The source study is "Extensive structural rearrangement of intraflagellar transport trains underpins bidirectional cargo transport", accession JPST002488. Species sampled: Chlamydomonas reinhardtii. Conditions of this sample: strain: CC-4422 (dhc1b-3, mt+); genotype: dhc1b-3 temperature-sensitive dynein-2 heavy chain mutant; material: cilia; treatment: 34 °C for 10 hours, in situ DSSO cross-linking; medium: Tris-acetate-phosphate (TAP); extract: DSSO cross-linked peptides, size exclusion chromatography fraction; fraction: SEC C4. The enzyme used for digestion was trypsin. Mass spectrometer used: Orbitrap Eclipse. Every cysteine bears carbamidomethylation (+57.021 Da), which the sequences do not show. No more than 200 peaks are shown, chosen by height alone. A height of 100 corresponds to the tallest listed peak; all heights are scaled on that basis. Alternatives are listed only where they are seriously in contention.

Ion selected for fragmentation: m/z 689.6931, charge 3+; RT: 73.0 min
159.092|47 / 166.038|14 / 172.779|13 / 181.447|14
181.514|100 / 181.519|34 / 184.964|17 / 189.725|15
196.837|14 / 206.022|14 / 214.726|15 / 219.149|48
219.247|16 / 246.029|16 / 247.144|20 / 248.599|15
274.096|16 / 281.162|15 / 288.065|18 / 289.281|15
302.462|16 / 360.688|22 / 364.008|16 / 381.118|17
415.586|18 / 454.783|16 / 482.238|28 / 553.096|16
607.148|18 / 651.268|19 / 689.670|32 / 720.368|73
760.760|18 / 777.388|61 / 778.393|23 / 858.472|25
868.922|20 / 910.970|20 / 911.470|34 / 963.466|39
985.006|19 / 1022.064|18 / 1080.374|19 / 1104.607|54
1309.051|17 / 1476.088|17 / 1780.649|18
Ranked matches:
* VFGFKPSLLDWGPNFQSK [possible, 60%]
* something else [possible, 40%]
Observed mass: 2066.057 Da
Assigned peaks: imm(W) = 159.09, a2 = 219.15, b2 = 247.14, b5-H2O++ = 281.16, y6++ = 360.69, y8++ = 482.24, y6 = 720.37, y7 = 777.39, y7 13C = 778.39, y16++ = 910.97, y16++ 13C = 911.47, y8 = 963.47, b10 = 1104.61